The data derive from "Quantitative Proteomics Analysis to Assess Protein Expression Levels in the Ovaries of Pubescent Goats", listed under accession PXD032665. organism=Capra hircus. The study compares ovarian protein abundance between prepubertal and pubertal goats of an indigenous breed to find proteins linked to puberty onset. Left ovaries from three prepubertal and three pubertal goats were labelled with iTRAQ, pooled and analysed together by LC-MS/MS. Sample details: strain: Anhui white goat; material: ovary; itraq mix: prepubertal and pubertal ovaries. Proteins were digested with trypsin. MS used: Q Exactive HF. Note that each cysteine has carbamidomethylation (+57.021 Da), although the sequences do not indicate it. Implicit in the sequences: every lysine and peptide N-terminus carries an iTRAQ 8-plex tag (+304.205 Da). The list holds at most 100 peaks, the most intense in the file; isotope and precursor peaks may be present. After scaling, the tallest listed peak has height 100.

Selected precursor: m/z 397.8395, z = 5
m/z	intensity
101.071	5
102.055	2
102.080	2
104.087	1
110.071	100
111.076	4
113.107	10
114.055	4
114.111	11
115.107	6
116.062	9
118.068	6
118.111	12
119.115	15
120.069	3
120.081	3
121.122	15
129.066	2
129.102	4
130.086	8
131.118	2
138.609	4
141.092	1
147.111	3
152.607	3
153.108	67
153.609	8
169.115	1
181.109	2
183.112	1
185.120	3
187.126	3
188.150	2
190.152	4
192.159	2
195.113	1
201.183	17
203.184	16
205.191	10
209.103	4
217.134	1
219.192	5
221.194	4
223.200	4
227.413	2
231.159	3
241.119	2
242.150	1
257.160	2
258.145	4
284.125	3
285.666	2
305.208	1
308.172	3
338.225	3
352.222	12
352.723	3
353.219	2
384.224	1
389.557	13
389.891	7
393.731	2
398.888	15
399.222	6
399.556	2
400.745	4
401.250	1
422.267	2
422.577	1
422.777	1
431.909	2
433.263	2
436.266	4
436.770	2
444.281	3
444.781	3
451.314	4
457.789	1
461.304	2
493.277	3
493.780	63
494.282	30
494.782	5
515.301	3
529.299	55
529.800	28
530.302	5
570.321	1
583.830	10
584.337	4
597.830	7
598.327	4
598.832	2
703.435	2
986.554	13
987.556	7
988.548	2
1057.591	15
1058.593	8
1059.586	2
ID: RIEPADAHVLQK
Certainty: confident
Elemental formula: C74[13C]14H149N25[15N]2O24; Intensity explained: 61%; Source protein: N-alpha-acetyltransferase 50 (NAA50, A0A8C2NAP5); Observed mass: 1984.161 Da; Order not shown by the fragments: I2-E3, L10-Q11
Fragment ions:
| m/z | ion |
|---|---|
| 451.314 | y1 |
| 461.304 | b1 |
| 231.159 | b1(2+) |
| 703.435 | b3 |
| 352.222 | b3(2+) |
| 400.745 | b4(2+) |
| 436.266 | b5(2+) |
| 986.554 | b6 |
| 493.780 | b6(2+) |
| 1057.591 | b7 |
| 529.299 | b7(2+) |
| 597.830 | b8(2+) |
| 431.909 | b9(3+) |
| 181.109 | internal-AH-CO |
| 209.103 | internal-AH |
| 242.150 | internal-LQ |
| 284.125 | internal-PAD |
| 308.172 | internal-AHV |
| 101.071 | Q immonium |
| 102.055 | E immonium |
| 110.071 | H immonium |
| 305.208 | whole tag |
| 113.107 | reporter ion |
| 114.111 | reporter ion |
| 115.107 | reporter ion |
| 118.111 | reporter ion |
| 119.115 | reporter ion |
| 121.122 | reporter ion |
| 111.076 | H immonium+i |
| 352.723 | b3(2+)+i |
| 401.250 | b4(2+)+i |
| 436.770 | b5(2+)+i |
| 494.282 | b6(2+)+i |
| 494.782 | b6(2+)+2i |
| 529.800 | b7(2+)+i |
| 530.302 | b7(2+)+2i |
| 598.327 | b8(2+)+i |
| 598.832 | b8(2+)+2i |
| 987.556 | b6+i |
| 1058.593 | b7+i |